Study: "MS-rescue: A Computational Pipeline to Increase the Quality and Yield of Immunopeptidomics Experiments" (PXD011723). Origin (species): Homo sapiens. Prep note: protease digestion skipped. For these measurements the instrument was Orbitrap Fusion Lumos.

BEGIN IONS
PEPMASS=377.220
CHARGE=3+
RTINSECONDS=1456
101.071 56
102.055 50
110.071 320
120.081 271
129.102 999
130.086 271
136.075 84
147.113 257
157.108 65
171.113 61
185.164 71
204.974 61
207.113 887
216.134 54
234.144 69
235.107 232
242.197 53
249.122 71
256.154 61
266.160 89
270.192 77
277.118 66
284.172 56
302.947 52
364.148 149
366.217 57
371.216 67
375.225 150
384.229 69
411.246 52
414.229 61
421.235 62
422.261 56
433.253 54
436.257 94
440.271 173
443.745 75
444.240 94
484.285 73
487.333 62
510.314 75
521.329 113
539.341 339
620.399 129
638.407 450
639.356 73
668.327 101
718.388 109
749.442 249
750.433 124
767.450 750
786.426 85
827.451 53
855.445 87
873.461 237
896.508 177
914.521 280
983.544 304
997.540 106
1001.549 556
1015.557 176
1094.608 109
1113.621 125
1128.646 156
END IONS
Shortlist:
* KSFEVVRHK, 99%
Mods: none
Molecular formula: C51H84N16O13
Theoretical neutral mass: 1128.6404 Da
Share of listed intensity explained: 71%
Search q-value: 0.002
From protein: Protein CDV3 homolog (CDV3, Q9UKY7)
Protein positions: 215-223
Organism: Homo sapiens
Observed mass: 1128.638 Da
Matched peaks:
102.06 → imm E
110.07 → imm H
120.08 → imm F
129.10 → y1-H2O
130.09 → y1-NH3
147.11 → y1
207.11 → internal SF-CO
216.13 → b2
235.11 → internal SF
249.12 → internal FE-CO
266.16 → y2-H2O
277.12 → internal FE
284.17 → y2
364.15 → internal SFE
371.22 → precursor-H2O^3+
375.23 → y6-H2O^2+
384.23 → y6^2+
422.26 → y3-H2O
440.27 → y3
484.29 → internal EVVR
521.33 → y4-H2O
539.34 → y4
638.41 → y5
749.44 → y6-H2O
767.45 → y6
896.51 → y7-H2O
914.52 → y7
983.54 → b8
1001.55 → y8